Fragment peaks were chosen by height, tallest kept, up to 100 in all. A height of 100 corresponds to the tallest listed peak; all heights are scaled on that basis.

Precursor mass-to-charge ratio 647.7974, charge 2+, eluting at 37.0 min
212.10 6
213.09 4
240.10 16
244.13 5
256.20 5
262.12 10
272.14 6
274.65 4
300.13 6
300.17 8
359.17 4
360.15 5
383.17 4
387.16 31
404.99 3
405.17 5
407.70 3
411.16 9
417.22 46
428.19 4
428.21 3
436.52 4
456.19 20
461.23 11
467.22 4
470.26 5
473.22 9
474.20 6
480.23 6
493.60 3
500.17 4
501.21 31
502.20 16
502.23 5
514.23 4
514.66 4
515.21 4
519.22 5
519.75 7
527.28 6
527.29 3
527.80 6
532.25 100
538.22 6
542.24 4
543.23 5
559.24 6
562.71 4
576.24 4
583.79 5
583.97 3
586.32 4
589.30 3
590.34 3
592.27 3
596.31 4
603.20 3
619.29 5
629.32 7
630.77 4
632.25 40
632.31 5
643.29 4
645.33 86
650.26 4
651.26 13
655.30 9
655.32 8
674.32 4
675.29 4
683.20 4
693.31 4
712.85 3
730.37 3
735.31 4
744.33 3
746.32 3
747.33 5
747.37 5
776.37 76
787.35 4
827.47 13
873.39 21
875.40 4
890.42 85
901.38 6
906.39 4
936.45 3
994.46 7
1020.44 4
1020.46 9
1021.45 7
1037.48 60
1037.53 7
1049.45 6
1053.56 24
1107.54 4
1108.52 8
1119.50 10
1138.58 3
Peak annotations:
* 240.10 = b2-H2O
* 272.14 = y2-NH3
* 359.17 = NMI internal
* 387.16 = b3-H2O
* 405.17 = b3
* 417.22 = y3
* 474.20 = NMID internal
* 501.21 = b4-H2O
* 502.20 = b4-NH3
* 514.23 = y4-H2O
* 515.21 = y4-NH3
* 519.22 = b4
* 532.25 = y4
* 632.25 = b5-H2O
* 645.33 = y5
* 650.26 = b5
* 746.32 = b6-NH3
* 776.37 = y6
* 873.39 = y7-NH3
* 890.42 = y7
* 1020.46 = y8-NH3
* 1037.48 = y8
* 1108.52 = y9
First choice: [Carbamidomethyl]-EAFNMIDQNR (0.45); E[Carbamidomethyl]AFNMIDQNR (0.40)
Localization is not certain.

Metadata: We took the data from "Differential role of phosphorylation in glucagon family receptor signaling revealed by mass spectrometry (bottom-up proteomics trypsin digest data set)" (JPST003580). organism=Homo sapiens. Recorded for this sample: strain: FreeStyle 293-F; material: cells; treatment: vehicle (DMSO); time: 10 min. The proteins were cleaved with trypsin.